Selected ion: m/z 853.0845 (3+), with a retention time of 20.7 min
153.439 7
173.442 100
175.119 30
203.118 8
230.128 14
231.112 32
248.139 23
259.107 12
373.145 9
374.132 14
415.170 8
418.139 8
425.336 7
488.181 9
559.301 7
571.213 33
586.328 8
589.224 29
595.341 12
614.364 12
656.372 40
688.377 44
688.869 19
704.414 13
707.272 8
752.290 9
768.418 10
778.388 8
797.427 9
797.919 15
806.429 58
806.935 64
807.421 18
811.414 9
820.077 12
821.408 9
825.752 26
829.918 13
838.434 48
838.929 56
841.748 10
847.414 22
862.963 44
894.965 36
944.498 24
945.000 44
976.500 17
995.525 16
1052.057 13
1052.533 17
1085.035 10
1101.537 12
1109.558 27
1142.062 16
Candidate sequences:
  QFDNTYIGQDGEKHRPVM[Oxidation]IHR [fairly high, 90%]
Molecular formula: C110H169N35O34S
Mass error: +1.0 ppm
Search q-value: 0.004
Protein match: Threonine--tRNA ligase (thrS, Q189B8)
Residues: 490-510
Precursor neutral mass: 2556.232 Da
Order not fixed by the main ion series: Q1-T5, G8-D10, G11-E12, K13-R15, P16-H20
Identified fragments:
* 175.119 = y1
* 248.139 = a2
* 259.107 = b2-NH3
* 374.132 = b3-NH3
* 488.181 = b4-NH3
* 589.224 = b5-NH3
* 595.341 = y9++
* 656.372 = y11-CH4SO++
* 688.377 = y11++
* 752.290 = b6-NH3
* 768.418 = y6
* 806.429 = y14-CH4SO++
* 806.935 = y14-CH4SO++ isotope
* 829.918 = y14-NH3++
* 838.434 = y14++
* 838.929 = y14++ isotope
* 847.414 = parent-NH3+++
* 894.965 = y15++
* 944.498 = y16-CH4SO++
* 945.000 = y16-CH4SO++ isotope
* 976.500 = y16++

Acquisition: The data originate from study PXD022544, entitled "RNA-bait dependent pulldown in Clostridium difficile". organism=Clostridioides difficile 630. Sample conditions: strain: 630; material: cell lysate; extract: RNA-bait pull-down eluate (streptavidin beads). Digestion enzyme: trypsin. Which instrument and fragmentation? Orbitrap Fusion and HCD.